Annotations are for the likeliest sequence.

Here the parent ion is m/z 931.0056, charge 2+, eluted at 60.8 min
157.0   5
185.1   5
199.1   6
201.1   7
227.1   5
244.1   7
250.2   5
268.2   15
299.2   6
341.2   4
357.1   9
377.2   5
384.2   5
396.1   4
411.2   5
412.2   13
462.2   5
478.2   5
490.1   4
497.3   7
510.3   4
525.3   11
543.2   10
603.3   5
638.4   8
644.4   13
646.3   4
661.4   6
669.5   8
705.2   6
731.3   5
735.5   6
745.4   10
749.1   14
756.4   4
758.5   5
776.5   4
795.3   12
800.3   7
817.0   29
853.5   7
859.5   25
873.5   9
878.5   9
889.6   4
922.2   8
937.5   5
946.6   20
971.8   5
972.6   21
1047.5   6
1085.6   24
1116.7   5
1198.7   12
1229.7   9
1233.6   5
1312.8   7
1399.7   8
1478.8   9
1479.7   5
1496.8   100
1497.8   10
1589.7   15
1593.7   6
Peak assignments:
y2	268.2
y4	543.2
y5	644.4
y6	745.4
y7	859.5
y8	972.6
y9	1085.6
y10	1198.7
y11	1312.8
y12	1399.7
y13	1496.8
y13++	749.1
y14++	817.0
y15++	873.5
b4	462.2
b7	776.5
b8	889.6
b10	1116.7
b13	1478.8
b14	1593.7
y2-H2O	250.2
y4-H2O	525.3
b6-NH3	646.3
b7-H2O	758.5
a2	201.1
precursor-H2O++	922.2
y13 13C	1497.8
ID: DLK(+8)PSNLLLNTTC(cam)DLK(+8)
Posterior probability: 0.85
Close rivals: DLK(+8)PSNLLINTTC(cam)DLK(+8), probability 0.10
The I/L forms fit the peaks equally well.
PTMs: a heavy SILAC label on K3, carbamidomethylation on C13 and a heavy SILAC label on K16; Elemental formula: C67[13C]12H137N17[15N]4O27S; Explained intensity: 60%; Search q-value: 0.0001; Precursor neutral mass: 1859.997 Da; Order not shown by the fragments: L15-K16

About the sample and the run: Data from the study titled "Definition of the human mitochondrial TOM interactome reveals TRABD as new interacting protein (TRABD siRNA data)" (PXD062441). The sample derives from Homo sapiens. The sample: strain: HEK293 Flp-In T-REx; material: whole cell lysate; medium: SILAC DMEM high glucose with 10% dialyzed FBS; time: 72 h after siRNA transfection; silac mix: TRABD siRNA versus non-targeting siRNA. Cleavage enzyme: trypsin. Run on Orbitrap Ascend, fragmented with HCD. Fragment masses are of low resolution, good to about 0.5 m/z.